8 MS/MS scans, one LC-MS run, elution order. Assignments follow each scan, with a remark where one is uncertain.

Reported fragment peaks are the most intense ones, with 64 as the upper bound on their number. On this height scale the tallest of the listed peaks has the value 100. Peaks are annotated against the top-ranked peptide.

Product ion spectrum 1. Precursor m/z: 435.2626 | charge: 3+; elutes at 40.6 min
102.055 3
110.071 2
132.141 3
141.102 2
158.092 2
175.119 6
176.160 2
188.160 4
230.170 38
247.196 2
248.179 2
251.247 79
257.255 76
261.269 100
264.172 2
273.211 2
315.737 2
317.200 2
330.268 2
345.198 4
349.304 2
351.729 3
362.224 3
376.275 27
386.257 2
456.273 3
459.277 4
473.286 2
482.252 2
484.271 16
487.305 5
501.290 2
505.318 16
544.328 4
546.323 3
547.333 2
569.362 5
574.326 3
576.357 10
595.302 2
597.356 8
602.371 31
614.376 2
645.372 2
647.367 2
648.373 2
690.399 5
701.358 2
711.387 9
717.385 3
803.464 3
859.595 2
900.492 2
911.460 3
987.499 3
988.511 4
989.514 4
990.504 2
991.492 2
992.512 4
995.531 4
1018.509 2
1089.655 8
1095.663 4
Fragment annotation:
mz,ion
102.055,imm(E)
230.170,intact tag
317.200,a1
345.198,b1
376.275,y1
484.271,b2-NH3
487.305,y2-H2O
505.318,y2
576.357,y3
597.356,b3-NH3
614.376,b3
690.399,y4
Sequence: (tmt)-DRINAEK(tmt) - 95%
Bond coverage: 5 of 6

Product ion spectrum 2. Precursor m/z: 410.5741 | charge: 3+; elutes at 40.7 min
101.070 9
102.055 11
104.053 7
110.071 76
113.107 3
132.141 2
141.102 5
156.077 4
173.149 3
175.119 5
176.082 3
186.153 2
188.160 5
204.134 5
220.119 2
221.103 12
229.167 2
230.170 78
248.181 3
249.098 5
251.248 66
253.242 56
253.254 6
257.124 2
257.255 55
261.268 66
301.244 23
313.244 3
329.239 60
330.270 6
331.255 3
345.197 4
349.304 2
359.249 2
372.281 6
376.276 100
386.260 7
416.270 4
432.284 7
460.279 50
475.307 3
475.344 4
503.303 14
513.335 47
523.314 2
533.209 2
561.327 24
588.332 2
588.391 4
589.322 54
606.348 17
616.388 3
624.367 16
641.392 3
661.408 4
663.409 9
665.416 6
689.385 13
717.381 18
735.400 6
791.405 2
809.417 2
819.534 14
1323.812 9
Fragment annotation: none
Sequence: none found

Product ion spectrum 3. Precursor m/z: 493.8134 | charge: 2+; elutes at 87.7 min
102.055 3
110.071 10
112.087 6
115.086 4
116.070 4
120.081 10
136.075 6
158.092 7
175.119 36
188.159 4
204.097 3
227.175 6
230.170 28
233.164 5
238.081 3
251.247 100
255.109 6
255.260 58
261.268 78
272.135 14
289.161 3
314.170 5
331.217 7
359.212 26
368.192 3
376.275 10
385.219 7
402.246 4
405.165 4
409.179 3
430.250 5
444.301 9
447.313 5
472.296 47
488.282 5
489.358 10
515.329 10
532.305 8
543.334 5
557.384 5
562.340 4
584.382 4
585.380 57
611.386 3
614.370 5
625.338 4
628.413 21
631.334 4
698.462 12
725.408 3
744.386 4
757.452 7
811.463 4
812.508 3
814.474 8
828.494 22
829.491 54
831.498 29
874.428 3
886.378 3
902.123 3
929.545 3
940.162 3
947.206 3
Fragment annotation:
mz,ion
102.055,imm(E)
112.087,imm(R-NH3)
158.092,y1-NH3
175.119,y1
230.170,intact tag
272.135,y3-NH3
289.161,y3
331.217,a1
359.212,b1
385.219,y4-NH3
402.246,y4
444.301,a2
472.296,b2
515.329,y5
557.384,a3
585.380,b3
611.386,y6-NH3
628.413,y6
698.462,b4
812.508,b6
Sequence: (tmt)-ELIIGGR - 20%; else (tmt)-ELLLGGR - 20%; else (tmt)-ELLIGGR - 20%
These differ only by I and L, which have the same mass.

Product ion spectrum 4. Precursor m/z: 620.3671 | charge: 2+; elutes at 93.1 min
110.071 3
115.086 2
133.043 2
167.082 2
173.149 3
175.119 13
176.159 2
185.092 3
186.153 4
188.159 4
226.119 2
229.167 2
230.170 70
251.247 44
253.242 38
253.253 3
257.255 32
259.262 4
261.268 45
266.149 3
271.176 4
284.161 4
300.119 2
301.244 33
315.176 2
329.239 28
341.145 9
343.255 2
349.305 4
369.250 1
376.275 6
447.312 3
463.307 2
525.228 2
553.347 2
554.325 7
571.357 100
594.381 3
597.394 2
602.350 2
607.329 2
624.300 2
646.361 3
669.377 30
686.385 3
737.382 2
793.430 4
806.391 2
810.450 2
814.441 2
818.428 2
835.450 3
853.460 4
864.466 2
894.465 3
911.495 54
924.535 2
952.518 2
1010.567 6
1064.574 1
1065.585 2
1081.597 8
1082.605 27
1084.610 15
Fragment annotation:
mz,ion
167.082,internal-PS-H2O
175.119,y1
185.092,internal-PS
226.119,internal-PQ
230.170,intact tag
266.149,internal-PSV-H2O
271.176,y2-NH3
284.161,internal-PSV
300.119,internal-DPS
301.244,a1
329.239,b1
341.145,internal-PQD
525.228,internal-PQDPS
553.347,y5-H2O
554.325,y5-NH3
571.357,y5
624.300,internal-PQDPSV
669.377,b4
686.385,y6
814.441,y7
835.450,b6-H2O
853.460,b6
894.465,y8-NH3
911.495,y8
Sequence: (tmt)-VPQDPSVLR - 98%
Bond coverage: 6 of 8

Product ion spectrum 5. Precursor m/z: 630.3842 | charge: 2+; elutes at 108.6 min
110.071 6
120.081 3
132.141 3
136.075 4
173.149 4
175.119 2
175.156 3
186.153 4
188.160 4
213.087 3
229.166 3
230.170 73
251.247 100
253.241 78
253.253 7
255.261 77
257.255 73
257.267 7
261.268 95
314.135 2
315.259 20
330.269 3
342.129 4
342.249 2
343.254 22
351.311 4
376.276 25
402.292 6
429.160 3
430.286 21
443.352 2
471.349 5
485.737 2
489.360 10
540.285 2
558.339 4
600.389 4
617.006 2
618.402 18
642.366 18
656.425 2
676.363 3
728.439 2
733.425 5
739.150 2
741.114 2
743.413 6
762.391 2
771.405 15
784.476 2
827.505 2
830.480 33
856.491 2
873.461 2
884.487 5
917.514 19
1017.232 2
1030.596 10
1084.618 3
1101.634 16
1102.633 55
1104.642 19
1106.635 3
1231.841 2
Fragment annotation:
mz,ion
230.170,intact tag
315.259,a1
342.129,internal-PDE
343.254,b1
376.276,y1
402.292,a2
429.160,internal-SPDE
430.286,b2
471.349,y2-H2O
489.360,y2
600.389,y3-H2O
618.402,y3
642.366,b4
733.425,y4
743.413,a5
771.405,b5
830.480,y5
856.491,a6
884.487,b6
917.514,y6
Sequence: (tmt)-LSPDELK(tmt) - 90%
Bond coverage: 6 of 6

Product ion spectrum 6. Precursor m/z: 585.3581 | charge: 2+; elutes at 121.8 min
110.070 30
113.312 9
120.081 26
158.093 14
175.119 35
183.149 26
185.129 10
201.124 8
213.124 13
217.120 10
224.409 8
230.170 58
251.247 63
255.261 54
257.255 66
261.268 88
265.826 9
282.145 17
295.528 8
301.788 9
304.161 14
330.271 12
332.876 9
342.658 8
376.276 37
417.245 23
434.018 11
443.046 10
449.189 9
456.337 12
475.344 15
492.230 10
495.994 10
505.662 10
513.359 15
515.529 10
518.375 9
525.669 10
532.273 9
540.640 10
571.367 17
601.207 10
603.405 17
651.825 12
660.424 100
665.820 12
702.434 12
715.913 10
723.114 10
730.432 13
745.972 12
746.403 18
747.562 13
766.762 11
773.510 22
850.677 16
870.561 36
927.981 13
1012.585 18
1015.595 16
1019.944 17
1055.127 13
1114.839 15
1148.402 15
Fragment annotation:
mz,ion
185.129,a2
213.124,b2
230.170,intact tag
282.145,b3-H2O
376.276,y1
475.344,y2
603.405,y4
660.424,y5
773.510,y6
870.561,y7
Sequence: (ac)-AVSPIGGAVK(tmt) - 95%
Bond coverage: 7 of 9

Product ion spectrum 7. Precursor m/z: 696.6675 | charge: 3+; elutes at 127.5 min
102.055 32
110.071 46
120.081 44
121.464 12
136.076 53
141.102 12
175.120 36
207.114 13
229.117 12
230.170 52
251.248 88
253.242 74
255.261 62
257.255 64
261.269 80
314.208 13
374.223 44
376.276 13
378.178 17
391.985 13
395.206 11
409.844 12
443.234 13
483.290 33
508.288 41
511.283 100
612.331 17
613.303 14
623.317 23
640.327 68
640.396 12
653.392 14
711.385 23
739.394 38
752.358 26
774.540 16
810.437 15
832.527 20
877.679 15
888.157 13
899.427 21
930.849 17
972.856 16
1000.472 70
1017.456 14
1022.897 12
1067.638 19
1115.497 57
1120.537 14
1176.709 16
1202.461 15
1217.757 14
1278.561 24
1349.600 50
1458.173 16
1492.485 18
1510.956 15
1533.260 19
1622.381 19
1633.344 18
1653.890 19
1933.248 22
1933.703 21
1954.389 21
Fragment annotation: none
Sequence: unidentified

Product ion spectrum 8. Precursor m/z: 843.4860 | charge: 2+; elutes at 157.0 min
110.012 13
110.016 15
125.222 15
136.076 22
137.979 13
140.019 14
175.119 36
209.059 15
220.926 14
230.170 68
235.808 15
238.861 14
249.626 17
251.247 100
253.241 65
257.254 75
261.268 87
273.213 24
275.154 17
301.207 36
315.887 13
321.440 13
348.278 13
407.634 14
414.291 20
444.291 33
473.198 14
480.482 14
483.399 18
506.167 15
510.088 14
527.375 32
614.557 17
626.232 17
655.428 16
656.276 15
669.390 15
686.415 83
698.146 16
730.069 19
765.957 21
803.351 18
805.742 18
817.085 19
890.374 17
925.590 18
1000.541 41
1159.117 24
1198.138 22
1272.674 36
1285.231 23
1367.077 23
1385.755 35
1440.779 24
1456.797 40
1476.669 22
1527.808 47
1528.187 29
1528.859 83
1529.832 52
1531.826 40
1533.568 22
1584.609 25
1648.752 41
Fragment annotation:
mz,ion
175.119,y1
230.170,intact tag
273.213,a1
301.207,b1
414.291,b2
444.291,y4
527.375,b3
655.428,b4
669.390,y6-NH3
686.415,y6
1000.541,b7
1272.674,y11
1385.755,y12
Sequence: (tmt)-ALLQTEDLEGVIR - 90%
Bond coverage: 7 of 12

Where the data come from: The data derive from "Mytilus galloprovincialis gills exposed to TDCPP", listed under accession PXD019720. Taxon: Mytilus galloprovincialis. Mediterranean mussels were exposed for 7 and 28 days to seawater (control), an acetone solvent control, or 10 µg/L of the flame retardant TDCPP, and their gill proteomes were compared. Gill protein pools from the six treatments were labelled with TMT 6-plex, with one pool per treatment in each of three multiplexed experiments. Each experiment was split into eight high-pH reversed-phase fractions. Recorded for this sample: run type: fraction series; material: gills; mixed conditions: control, solvent control (acetone) and TDCPP 10 µg/L at 7 and 28 days; extract: high pH reversed-phase peptide fraction; fraction: fraction 4. Digestion was done with trypsin. MS/MS acquired on LTQ Orbitrap Elite.